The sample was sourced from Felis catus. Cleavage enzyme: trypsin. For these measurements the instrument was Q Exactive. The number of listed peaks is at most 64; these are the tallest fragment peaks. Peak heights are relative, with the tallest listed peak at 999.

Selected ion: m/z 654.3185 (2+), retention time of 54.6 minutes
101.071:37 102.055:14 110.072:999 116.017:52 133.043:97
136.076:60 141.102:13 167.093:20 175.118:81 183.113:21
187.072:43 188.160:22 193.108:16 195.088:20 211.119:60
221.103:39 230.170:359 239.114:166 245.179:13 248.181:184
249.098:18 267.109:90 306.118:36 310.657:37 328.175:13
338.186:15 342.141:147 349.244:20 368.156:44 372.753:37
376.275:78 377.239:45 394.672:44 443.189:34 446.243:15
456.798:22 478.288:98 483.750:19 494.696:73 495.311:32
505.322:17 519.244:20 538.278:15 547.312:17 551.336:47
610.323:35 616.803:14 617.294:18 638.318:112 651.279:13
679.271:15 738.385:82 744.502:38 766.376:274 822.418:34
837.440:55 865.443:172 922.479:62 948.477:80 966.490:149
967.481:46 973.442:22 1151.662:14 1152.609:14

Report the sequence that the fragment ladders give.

The precursor at m/z 654.3185 with charge 2+ has a neutral mass of 1306.622 Da.

b ladder, starting at 1.007 for a proton, read from the N-terminus:
b1 377.239: +376.232 = F with the terminal +229.16
b2 478.288: +101.049 = T
b3 638.318: +160.030 = C(+57.02)
b4 766.376: +128.058 = Q
b5 865.443: +99.067 = V
b6 966.490: +101.047 = T
Step from the last b ion to MH+ less water: 323.13 = a gap that could be H + W

These steps get as far as (+229.16)-FTC(+57.02)QVT(323.13 Da), leaving the gaps open.

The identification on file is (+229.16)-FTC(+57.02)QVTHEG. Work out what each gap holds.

- HEG: calculated 323.123, observed 323.13
Its calculated mass is 1306.618 Da, and the precursor gives 1306.622.

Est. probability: 99%
Fragment ions: 101.07: immonium Q | 102.06: immonium E | 110.07: immonium H | 133.04: immonium C(cam) | 187.07: y2-H2O | 211.12: int(TH-CO) | 221.10: int(TH-H2O) | 230.17: cleaved tag | 239.11: int(TH) | 249.10: int(HE-H2O) | 267.11: int(HE) | 342.14: y3 | 349.24: a1 | 368.16: int(THE) | 377.24: b1 | 443.19: y4 | 478.29: b2 | 610.32: a3 | 616.80: b8^2+ | 638.32: b3 | 738.39: a4 | 766.38: b4 | 865.44: b5 | 948.48: b6-H2O | 966.49: b6